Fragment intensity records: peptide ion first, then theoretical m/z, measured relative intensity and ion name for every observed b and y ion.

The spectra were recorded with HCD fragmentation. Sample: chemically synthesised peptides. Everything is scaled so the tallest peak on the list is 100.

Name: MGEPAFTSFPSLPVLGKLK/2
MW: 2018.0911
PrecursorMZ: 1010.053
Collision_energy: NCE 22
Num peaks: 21
260.197 3 y2+
445.313 5 y4+
486.202 5 b5+
558.397 3 y5+
633.270 14 b6+
734.318 9 b7+
754.519 14 y7+
767.456 4 y14++
821.350 5 b8+
851.501 100 y16++
916.022 7 y17++
937.000 8 b18++
968.418 17 b9+
1051.687 58 y10+
1198.756 14 y11+
1265.587 7 b12+
1285.788 21 y12+
1386.836 24 y13+
1461.708 3 b14+
1533.904 10 y14+
1604.941 3 y15+

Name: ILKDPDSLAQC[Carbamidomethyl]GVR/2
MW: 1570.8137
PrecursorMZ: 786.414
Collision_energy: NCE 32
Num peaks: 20
175.119 4 y1+
227.175 6 b2+
331.209 2 y3+
355.270 3 b3+
385.208 5 b7++
470.297 29 b4+
491.239 4 y4+
551.769 9 y10++
609.283 2 y11++
619.298 4 y5+
673.330 26 y12++
690.335 10 y6+
729.872 8 y13++
769.409 1 b7+
803.419 5 y7+
890.451 21 y8+
1005.478 7 y9+
1102.531 100 y10+
1217.558 34 y11+
1345.653 9 y12+

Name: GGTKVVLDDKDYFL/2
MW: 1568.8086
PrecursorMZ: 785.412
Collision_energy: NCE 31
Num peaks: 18
216.098 7 b3+
279.170 38 y2+
344.193 21 b4+
442.234 14 y3+
443.261 100 b5+
542.330 52 b6+
564.798 52 b11++
646.330 24 b12++
655.414 31 b7+
677.866 7 y11++
719.864 21 b13++
770.441 21 b8+
885.468 17 b9+
915.409 17 y7+
1028.494 24 y8+
1127.562 21 y9+
1128.589 52 b11+
1226.630 10 y10+

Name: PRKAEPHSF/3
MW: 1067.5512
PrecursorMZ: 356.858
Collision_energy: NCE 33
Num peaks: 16
166.086 81 y1+
227.150 18 b4++
244.119 1 y4++
253.118 32 y2+
254.161 100 b2+
291.672 6 b5++
340.198 16 b6++
382.256 44 b3+
390.177 29 y3+
408.727 53 b7++
452.243 10 b8++
453.293 13 b4+
487.230 29 y4+
582.336 43 b5+
679.389 7 b6+
687.310 3 y6+